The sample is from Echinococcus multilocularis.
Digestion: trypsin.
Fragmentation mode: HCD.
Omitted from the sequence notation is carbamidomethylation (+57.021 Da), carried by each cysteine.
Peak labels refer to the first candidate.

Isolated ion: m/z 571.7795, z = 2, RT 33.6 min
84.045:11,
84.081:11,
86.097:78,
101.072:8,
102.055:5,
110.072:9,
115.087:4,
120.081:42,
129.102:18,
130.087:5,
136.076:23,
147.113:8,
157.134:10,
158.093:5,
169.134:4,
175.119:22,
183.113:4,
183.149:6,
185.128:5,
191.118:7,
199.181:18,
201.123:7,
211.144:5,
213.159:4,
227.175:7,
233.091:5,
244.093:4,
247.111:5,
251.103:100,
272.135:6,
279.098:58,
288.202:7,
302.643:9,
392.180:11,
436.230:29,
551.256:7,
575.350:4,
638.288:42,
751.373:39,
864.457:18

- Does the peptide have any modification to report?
  None.

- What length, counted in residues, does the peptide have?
  Peptide length = 9 residues.

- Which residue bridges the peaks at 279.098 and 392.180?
  Gap of 113.082 observed, consistent with residue mass 113.084 for leucine or isoleucine (L/I).

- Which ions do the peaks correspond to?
  175.119 y(1)
436.230 y(3)
551.256 y(4)
638.288 y(5)
751.373 y(6)
864.457 y(7)
279.098 b(2)
392.180 b(3)
158.093 y(1)-17
272.135 y(2)-17
251.103 a(2)
183.113 LS-18 internal
199.181 LL-28 internal
201.123 LS internal
227.175 LL internal
86.097 imm(L/I)
120.081 imm(F)
136.076 imm(Y)

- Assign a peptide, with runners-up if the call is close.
  - DYLLSDFNR - 99%